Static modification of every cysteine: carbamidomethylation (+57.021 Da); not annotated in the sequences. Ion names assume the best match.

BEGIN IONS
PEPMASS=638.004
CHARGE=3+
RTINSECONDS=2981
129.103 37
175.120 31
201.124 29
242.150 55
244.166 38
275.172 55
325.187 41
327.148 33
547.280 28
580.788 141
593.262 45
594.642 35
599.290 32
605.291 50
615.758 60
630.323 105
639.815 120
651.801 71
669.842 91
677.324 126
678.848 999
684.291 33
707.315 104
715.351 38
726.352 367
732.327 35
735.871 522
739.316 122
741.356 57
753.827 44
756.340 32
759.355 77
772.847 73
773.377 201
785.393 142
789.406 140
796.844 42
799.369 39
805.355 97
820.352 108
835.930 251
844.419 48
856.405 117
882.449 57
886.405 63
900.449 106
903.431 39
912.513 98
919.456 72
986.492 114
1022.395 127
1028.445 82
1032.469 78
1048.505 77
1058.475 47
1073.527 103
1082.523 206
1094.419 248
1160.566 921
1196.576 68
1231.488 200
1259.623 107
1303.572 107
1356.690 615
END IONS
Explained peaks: 275.172 is y3 +AGK | 773.377 is y8 | 986.492 is y10 +GR | 1073.527 is y11 +S | 1160.566 is y12 +S | 580.788 is y12++ | 1259.623 is y13 +V | 630.323 is y13++ | 1356.690 is y14 +P | 678.848 is y14++ | 735.871 is y15++ +N | 835.930 is y17++ +TV | 242.150 is b2 +IQ | 129.103 is y1-H2O | 669.842 is y14-H2O++ | 325.187 is b3-H2O | 201.124 is internal TV
Proposed sequence: IQTVNPVSSGRPQTGDAGK - confident
Formula: C79H134N26O29 | Protein: Uncharacterized protein (BN1205_081080, B9QER8) | Protein positions: 318-336 | Taxon: Toxoplasma gondii

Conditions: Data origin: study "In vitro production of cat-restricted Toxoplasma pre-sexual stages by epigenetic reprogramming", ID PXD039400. The study covers Homo sapiens and Toxoplasma gondii RH. Conditions of this sample: strain: RH AP2XII-1 mAID / AP2XI-2 mAID; material: infected human foreskin fibroblast cells; genotype: AP2XII-1 and AP2XI-2 conditional double knockdown (auxin-inducible degron); treatment: indole-3-acetic acid (AP2 depletion); time: 48 h; medium: DMEM with 10% fetal bovine serum. Digest: trypsin. Run on Q Exactive HF.